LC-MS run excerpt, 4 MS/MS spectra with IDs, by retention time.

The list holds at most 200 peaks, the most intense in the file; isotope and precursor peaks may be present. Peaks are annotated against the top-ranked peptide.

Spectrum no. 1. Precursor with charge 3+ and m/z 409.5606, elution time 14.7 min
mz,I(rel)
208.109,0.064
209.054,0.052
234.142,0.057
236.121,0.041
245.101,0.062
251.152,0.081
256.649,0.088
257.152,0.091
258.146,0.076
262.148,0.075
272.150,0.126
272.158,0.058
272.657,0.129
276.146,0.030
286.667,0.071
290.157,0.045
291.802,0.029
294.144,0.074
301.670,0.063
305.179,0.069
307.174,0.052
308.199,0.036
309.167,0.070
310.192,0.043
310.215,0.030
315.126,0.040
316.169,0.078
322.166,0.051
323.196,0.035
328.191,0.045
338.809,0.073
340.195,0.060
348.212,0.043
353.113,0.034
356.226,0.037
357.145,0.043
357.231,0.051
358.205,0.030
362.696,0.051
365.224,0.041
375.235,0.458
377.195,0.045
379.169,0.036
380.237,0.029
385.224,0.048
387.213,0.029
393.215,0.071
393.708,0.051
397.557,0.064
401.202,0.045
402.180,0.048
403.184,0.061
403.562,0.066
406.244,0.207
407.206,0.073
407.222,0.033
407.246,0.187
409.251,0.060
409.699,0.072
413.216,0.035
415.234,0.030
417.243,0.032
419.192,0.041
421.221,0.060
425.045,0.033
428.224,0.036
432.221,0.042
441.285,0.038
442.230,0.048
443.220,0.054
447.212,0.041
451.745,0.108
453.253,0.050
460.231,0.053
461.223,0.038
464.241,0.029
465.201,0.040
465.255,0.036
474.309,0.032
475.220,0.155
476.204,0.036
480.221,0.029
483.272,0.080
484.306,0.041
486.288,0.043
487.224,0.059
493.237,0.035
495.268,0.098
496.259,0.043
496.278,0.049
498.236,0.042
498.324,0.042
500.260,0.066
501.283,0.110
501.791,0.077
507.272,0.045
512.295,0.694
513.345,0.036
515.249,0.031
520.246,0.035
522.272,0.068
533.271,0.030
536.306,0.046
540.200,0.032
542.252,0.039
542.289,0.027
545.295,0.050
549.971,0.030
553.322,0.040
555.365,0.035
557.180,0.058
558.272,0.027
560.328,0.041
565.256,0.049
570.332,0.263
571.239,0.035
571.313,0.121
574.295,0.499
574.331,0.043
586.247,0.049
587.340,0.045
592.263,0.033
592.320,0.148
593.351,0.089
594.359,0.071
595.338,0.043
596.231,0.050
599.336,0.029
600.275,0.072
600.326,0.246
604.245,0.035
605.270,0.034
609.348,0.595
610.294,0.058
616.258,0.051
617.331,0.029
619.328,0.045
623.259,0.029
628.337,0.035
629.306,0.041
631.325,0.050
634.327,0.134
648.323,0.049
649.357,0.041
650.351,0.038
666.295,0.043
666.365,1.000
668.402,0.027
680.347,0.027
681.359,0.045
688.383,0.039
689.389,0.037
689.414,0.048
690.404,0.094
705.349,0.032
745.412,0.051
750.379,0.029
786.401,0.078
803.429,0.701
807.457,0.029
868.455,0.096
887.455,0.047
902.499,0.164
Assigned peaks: 262.15 y2+, 375.24 y3+, 512.30 y4+, 256.65 y4++, 609.35 y5+, 305.18 y5++, 666.37 y6+, 803.43 y7+, 902.50 y8+, 451.75 y8++, 501.28 y9++, 358.21 b7++, 483.27 b9++, 357.23 y3-H2O+, 495.27 y4-NH3+, 592.32 y5-NH3+, 786.40 y7-NH3+, 393.22 y7-H2O++, 393.71 y7-NH3++, 208.11 b2-H2O+, 307.17 b3-H2O+, 406.24 b4-H2O+, 407.22 b4-NH3+, 272.16 b5-H2O++, 600.33 b6-H2O+, 403.56 precursor-H2O+++, 251.15 internal HL
Candidate sequences:
* QPVVHGPHLSR [firm]

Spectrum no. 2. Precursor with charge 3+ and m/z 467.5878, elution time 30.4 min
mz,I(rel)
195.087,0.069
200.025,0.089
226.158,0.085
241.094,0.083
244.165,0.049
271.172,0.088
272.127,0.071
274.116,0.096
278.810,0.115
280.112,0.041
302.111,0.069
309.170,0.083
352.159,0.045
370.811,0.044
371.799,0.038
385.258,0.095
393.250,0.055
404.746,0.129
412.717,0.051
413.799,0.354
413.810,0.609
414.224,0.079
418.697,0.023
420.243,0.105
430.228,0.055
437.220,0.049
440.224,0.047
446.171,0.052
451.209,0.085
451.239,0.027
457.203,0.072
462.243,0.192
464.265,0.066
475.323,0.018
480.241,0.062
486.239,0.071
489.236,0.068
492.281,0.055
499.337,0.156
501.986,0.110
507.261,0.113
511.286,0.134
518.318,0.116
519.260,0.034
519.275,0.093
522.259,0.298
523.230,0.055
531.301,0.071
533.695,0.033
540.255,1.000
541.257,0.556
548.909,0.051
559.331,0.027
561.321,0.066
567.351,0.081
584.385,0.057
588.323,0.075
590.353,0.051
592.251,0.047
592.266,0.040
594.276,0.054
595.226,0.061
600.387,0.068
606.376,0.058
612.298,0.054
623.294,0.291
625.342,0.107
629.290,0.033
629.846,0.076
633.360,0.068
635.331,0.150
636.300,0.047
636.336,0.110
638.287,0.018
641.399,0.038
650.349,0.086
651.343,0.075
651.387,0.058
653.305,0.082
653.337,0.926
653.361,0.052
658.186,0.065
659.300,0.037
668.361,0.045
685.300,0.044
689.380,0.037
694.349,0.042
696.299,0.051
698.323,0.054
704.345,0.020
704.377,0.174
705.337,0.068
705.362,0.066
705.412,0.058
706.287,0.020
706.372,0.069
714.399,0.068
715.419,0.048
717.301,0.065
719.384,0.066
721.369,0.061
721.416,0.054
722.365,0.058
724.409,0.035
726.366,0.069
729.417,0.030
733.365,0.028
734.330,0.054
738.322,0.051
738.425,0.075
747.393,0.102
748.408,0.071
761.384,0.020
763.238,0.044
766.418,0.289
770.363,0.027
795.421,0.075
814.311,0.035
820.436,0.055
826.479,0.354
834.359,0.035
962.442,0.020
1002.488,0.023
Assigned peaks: 244.17 y2+, 522.26 y4+, 635.33 y5+, 540.26 b5+, 653.34 b6+, 766.42 b7+, 309.17 y5-H2O++, 523.23 b5-NH3+, 636.30 b6-NH3+, 748.41 b7-H2O+, 625.34 a6+, 738.43 a7+, 489.24 internal IYDP, 541.26 b5+ 13C, 636.34 y5+ 13C
Candidate sequences:
* RPNGDLLIYDPK [good]

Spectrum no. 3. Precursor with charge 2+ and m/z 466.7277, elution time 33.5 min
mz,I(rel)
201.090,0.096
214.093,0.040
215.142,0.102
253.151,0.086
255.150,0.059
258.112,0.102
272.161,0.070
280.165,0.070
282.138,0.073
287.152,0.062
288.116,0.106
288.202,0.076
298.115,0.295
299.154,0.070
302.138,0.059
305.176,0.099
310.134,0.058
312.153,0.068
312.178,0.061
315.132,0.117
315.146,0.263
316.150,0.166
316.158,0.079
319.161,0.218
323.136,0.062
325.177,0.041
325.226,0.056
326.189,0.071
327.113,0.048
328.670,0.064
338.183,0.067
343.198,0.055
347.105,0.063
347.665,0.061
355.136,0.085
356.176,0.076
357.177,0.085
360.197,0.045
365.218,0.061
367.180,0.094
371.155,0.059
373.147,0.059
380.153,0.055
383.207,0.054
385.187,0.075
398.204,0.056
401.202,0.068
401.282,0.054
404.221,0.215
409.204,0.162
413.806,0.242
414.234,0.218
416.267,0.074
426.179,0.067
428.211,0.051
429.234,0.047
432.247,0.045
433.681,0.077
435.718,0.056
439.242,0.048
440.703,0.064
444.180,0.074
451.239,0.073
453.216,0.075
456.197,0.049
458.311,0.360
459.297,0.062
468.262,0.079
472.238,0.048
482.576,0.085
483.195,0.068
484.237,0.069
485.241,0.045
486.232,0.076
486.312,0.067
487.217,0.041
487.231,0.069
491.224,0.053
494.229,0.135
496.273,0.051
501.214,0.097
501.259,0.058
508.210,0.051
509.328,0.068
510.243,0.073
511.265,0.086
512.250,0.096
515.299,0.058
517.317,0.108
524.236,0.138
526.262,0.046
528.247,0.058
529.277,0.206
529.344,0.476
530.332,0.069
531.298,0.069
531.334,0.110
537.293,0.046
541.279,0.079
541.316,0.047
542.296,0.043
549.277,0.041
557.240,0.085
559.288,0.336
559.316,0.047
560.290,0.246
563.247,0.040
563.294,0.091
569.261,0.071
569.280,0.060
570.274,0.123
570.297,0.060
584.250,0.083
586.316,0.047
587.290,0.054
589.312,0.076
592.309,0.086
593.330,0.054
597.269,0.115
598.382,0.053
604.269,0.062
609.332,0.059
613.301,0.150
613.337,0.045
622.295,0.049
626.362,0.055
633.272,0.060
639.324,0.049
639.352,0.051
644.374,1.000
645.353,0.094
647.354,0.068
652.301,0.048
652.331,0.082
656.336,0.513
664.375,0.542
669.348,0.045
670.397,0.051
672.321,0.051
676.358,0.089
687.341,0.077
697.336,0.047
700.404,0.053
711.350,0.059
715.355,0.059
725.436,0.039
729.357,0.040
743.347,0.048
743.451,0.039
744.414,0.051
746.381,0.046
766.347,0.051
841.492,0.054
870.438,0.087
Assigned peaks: 319.16 y3+, 432.25 y4+, 746.38 y6+, 373.15 b3+, 501.21 b4+, 201.09 y2-NH3+, 302.14 y3-NH3+, 414.23 y4-H2O+, 542.30 y5-H2O+, 729.36 y6-NH3+, 355.14 b3-H2O+, 483.20 b4-H2O+, 597.27 b5-NH3+, 697.34 b6-H2O+
Candidate sequences:
* GEWQLTQA [good]

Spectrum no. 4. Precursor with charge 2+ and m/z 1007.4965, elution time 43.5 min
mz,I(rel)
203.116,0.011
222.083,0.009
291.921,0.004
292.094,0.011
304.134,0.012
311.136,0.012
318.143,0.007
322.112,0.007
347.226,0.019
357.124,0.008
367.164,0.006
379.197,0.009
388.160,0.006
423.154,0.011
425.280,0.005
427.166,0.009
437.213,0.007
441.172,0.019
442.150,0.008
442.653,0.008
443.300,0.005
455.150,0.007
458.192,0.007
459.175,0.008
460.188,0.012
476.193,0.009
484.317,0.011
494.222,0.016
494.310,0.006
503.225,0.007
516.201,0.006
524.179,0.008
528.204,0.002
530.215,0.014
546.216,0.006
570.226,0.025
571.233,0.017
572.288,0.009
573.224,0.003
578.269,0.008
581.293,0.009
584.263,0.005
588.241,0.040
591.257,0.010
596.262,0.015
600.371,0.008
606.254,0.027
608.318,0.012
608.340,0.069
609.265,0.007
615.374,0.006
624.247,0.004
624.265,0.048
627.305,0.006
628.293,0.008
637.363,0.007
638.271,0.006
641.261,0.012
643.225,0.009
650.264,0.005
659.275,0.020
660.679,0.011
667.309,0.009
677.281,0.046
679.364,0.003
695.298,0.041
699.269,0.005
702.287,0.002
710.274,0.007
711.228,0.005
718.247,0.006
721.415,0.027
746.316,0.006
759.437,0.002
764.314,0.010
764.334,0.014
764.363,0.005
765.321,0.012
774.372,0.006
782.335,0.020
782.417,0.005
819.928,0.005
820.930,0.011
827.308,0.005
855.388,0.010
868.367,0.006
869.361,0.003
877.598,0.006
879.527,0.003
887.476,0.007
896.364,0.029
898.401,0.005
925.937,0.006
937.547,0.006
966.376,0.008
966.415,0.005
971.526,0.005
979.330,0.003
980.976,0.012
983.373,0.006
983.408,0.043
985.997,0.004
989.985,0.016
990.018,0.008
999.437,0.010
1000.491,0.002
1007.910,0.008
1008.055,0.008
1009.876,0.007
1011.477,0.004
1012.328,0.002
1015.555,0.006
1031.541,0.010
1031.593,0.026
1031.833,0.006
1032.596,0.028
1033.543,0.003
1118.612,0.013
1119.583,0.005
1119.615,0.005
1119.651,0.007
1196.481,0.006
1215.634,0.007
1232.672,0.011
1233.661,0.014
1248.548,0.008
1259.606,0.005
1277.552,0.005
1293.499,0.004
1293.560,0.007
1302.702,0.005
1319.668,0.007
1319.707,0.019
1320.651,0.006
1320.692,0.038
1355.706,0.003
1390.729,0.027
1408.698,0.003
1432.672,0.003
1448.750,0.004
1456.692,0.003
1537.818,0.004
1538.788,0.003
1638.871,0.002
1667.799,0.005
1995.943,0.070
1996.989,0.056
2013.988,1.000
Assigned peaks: 347.23 y3+, 608.34 y5+, 721.42 y6+, 1031.59 y10+, 1118.61 y11+, 1232.67 y12+, 1319.71 y13+, 1390.73 y14+, 1537.82 y15+, 1638.87 y16+, 819.93 y16++, 624.27 b7+, 695.30 b8+, 782.34 b9+, 896.36 b10+, 983.41 b11+, 1293.56 b15+, 1215.63 y12-NH3+, 608.32 y12-NH3++, 459.18 b6-H2O+, 606.25 b7-H2O+, 677.28 b8-H2O+, 764.31 b9-H2O+, 966.38 b11-NH3+, 2013.99 precursor+, 1032.60 y10+ 13C, 1119.62 y11+ 13C
Candidate sequences:
* GGSSSTFASNSPGGVINFISK [good]

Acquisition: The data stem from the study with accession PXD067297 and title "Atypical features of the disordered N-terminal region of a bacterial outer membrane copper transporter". organism=Caulobacter vibrioides NA1000. Sample details: strain: NA1000; medium: PYE. The protein sample was treated with trypsin for digestion. Tandem mass spectra were obtained on timsTOF Pro.